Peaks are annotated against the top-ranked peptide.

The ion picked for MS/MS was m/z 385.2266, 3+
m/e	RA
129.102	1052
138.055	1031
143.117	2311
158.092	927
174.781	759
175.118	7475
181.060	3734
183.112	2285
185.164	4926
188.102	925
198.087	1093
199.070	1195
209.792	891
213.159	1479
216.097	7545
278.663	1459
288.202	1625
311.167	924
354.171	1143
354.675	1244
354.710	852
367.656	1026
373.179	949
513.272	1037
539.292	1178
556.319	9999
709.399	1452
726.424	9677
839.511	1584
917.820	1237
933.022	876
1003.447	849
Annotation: y(1)-NH3 158.092, y(1) 175.118, VI-CO internal 185.164, a(2) 188.102, b(2)-H2O 198.087, b(2)-NH3 199.070, VI internal 213.159, b(2) 216.097, y(5)++ 278.663, y(2) 288.202, y(7)-H2O++ 354.710, y(5)-NH3 539.292, y(5) 556.319, y(7)-NH3 709.399, y(7) 726.424, y(8) 839.511
Proposed sequence: SQVIGINT[Dehydrated]AIR
Assignment confidence: 85%
Alternatives: nothing close
Mods: dehydration on T8
Theoretical neutral mass: 1152.6615 Da
Precursor mass error: -3.1 ppm
Explained intensity: 71%
Bonds covered: 6 of 10
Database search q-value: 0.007
Organism: Nitrososphaera viennensis
Precursor neutral mass: 1152.658 Da
Residues whose order the peaks leave open: S1-Q2, G5-I6, N7-A9

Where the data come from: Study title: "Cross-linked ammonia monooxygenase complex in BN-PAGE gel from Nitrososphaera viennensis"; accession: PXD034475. Organism: Nitrososphaera viennensis EN76. Sample details: strain: EN76; material: membrane protein complex (ammonia monooxygenase band); treatment: DSSO cross-linking; medium: freshwater medium with ammonium chloride and pyruvate, continuous culture; extract: DDM membrane extract, BN-PAGE band 7. Protease: trypsin. Peptides were fragmented with HCD and the spectra were recorded on Q Exactive HF.